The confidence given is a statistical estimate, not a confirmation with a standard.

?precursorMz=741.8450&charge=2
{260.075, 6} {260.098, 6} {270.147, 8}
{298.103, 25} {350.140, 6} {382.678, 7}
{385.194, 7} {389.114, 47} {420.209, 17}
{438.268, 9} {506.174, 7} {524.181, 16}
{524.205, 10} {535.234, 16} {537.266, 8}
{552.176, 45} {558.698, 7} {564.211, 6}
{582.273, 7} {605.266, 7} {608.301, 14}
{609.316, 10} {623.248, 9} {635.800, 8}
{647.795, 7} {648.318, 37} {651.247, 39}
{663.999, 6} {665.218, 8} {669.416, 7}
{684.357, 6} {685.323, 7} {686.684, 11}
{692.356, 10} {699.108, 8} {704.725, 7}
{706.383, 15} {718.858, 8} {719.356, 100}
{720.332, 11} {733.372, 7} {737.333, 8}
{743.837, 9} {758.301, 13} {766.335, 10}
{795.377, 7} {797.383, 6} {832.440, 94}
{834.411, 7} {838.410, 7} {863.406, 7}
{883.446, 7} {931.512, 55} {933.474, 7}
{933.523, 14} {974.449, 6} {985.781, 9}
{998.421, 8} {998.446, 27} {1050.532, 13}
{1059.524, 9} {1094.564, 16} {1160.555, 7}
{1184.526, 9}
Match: [Formyl]-AC[Carbamidomethyl]EYVIALDGDTK (0.90)
Formula: C63H99N15O24S; Calculated monoisotopic mass: 1481.6708 Da; Bonds covered: 7 of 12; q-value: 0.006; Neutral mass: 1481.675 Da
Peaks accounted for:
{260.075, 6}[n/a] {260.098, 6}[n/a] {270.147, 8}[n/a]
{298.103, 25}[n/a] {350.140, 6}[n/a] {382.678, 7}[n/a]
{385.194, 7}[n/a] {389.114, 47}[b3] {420.209, 17}[y4]
{438.268, 9}[n/a] {506.174, 7}[n/a] {524.181, 16}[a4]
{524.205, 10}[n/a] {535.234, 16}[y5] {537.266, 8}[n/a]
{552.176, 45}[b4] {558.698, 7}[n/a] {564.211, 6}[n/a]
{582.273, 7}[n/a] {605.266, 7}[n/a] {608.301, 14}[n/a]
{609.316, 10}[n/a] {623.248, 9}[a5] {635.800, 8}[n/a]
{647.795, 7}[n/a] {648.318, 37}[y6] {651.247, 39}[b5]
{663.999, 6}[n/a] {665.218, 8}[n/a] {669.416, 7}[n/a]
{684.357, 6}[n/a] {685.323, 7}[n/a] {686.684, 11}[n/a]
{692.356, 10}[n/a] {699.108, 8}[n/a] {704.725, 7}[n/a]
{706.383, 15}[n/a] {718.858, 8}[n/a] {719.356, 100}[y7]
{720.332, 11}[n/a] {733.372, 7}[n/a] {737.333, 8}[n/a]
{743.837, 9}[n/a] {758.301, 13}[n/a] {766.335, 10}[n/a]
{795.377, 7}[n/a] {797.383, 6}[n/a] {832.440, 94}[y8]
{834.411, 7}[n/a] {838.410, 7}[n/a] {863.406, 7}[n/a]
{883.446, 7}[n/a] {931.512, 55}[y9] {933.474, 7}[n/a]
{933.523, 14}[n/a] {974.449, 6}[n/a] {985.781, 9}[n/a]
{998.421, 8}[n/a] {998.446, 27}[n/a] {1050.532, 13}[n/a]
{1059.524, 9}[n/a] {1094.564, 16}[y10] {1160.555, 7}[n/a]
{1184.526, 9}[n/a]

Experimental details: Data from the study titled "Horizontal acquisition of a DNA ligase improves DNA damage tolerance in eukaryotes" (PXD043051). The sample was taken from Adineta vaga. Recorded for this sample: material: whole animal soluble protein extract. Proteolytic enzyme: trypsin. Spectra from timsTOF Pro.